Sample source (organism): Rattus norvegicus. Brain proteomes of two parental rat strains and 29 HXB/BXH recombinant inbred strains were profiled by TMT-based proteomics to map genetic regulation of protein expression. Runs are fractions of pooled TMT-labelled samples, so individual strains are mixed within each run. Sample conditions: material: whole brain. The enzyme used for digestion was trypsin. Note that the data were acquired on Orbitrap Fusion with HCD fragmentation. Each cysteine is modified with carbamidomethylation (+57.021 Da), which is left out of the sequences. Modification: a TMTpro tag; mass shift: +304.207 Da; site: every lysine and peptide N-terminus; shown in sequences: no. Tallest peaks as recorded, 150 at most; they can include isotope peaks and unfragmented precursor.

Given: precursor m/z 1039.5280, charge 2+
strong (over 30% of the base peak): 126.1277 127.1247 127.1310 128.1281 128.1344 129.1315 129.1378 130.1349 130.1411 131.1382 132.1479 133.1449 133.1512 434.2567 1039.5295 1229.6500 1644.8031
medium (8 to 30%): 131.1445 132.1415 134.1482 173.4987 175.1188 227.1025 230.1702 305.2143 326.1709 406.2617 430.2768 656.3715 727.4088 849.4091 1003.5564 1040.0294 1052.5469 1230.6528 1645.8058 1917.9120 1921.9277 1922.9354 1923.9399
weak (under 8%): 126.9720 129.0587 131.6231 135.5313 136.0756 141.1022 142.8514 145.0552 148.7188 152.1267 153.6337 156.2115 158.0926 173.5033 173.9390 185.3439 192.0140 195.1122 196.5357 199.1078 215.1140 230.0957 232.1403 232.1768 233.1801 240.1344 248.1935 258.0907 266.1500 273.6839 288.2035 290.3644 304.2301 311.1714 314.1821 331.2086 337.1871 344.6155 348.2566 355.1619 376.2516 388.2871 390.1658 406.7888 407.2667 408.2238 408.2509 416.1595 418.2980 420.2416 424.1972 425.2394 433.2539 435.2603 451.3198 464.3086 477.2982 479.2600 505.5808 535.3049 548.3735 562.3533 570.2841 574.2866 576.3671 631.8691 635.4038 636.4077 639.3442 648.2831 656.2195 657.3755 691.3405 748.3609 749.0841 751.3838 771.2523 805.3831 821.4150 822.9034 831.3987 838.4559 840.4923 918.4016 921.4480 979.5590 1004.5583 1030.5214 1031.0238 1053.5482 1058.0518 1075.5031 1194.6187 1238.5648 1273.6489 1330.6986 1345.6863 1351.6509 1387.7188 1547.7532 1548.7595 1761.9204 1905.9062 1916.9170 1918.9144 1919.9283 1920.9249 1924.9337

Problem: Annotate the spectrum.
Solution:
- 175.1188: y1 +R
- 232.1403: y2 +G
- 331.2086: y3 +V
- 430.2768: y4 +V
- 656.3715: y6 +PE
- 727.4088: y7 +A
- 840.4923: y8 +L
- 1003.5564: y9 +Y
- 1229.6500: y11 +PE
- 1330.6986: y12 +T
- 1387.7188: y13 +G
- 1547.7532: y14 +C
- 1644.8031: y15 +P
- 822.9034: y15^2
- 434.2567: b1 +E
- 691.3405: b3 +PC
- 748.3609: b4 +G
- 849.4091: b5 +T
- 1075.5031: b7 +PE
- 1238.5648: b8 +Y
- 1351.6509: b9 +L
- 158.0926: y1-17
- 215.1140: y2-17
- 314.1821: y3-17
- 639.3442: y6-17
- 831.3987: b5-18
- 406.2617: a1
- 821.4150: a5
- 1030.5214: prec-18^2
- 1039.5295: prec^2
- 199.1078: internal TP
- 227.1025: internal PE
- 230.0957: internal PC-28
- 258.0907: internal PC
- 326.1709: internal PEV
- 390.1658: internal PEY
- 416.1595: internal PCGT
- 425.2394: internal PEVV
- 574.2866: internal PEYLA
- 136.0756: immonium Y
- 305.2143: whole tag
- 126.1277: reporter
- 127.1247: reporter
- 127.1310: reporter
- 128.1281: reporter
- 128.1344: reporter
- 129.1315: reporter
- 129.1378: reporter
- 130.1349: reporter
- 130.1411: reporter
- 131.1382: reporter
- 131.1445: reporter
- 132.1415: reporter
- 132.1479: reporter
- 133.1449: reporter
- 133.1512: reporter
- 134.1482: reporter
- 407.2667: a1 iso1
- 435.2603: b1 iso1
- 657.3755: y6 iso1
- 1004.5583: y9 iso1
- 1031.0238: prec-18^2 iso1
- 1040.0294: prec^2 iso1
- 1230.6528: y11 iso1
- 1548.7595: y14 iso1
- 1645.8058: y15 iso1

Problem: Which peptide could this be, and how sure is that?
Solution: EPCGTPEYLAPEVVGR - 0.99